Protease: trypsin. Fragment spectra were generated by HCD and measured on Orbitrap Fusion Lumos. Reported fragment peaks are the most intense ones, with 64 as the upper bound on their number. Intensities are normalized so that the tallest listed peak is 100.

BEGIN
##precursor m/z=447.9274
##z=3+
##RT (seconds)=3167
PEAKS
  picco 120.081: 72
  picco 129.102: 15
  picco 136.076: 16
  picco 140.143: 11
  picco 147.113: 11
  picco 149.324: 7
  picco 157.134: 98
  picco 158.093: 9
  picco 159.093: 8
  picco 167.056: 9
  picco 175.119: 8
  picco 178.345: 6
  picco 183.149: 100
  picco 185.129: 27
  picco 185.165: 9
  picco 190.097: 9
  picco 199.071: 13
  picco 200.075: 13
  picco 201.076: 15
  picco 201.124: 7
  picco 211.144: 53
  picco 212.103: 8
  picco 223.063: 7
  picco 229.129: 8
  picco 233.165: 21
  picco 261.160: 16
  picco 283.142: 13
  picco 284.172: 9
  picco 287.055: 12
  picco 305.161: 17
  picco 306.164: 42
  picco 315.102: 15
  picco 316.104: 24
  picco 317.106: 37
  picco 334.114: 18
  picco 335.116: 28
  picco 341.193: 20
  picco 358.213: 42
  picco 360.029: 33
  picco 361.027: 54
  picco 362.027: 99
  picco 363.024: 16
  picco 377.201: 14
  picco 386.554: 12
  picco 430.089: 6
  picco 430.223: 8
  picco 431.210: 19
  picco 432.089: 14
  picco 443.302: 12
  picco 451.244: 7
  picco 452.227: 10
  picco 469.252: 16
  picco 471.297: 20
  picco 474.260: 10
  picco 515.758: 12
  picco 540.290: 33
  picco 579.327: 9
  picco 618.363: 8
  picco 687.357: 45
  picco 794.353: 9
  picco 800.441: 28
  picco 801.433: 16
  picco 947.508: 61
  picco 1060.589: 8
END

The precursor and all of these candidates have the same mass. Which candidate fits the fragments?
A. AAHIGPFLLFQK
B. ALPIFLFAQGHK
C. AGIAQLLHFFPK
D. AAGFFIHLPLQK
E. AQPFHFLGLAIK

Option: B; peptide: ALPIFLFAQGHK. The matched b and y ions number 1 for A, 12 for B, 1 for C, 1 for D and 1 for E.

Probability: 99%
Identified fragments:
ion	m/z
immonium F	120.08
y1-H2O	129.10
y1	147.11
a2	157.13
b2	185.13
y2	284.17
y3	341.19
int PIF	358.21
y10+++	386.55
y4-H2O	451.24
y4-NH3	452.23
y4	469.25
int LPIF	471.30
y8++	474.26
y5	540.29
y10++	579.33
int PIFLF	618.36
y6	687.36
y7	800.44
y8	947.51
y9	1060.59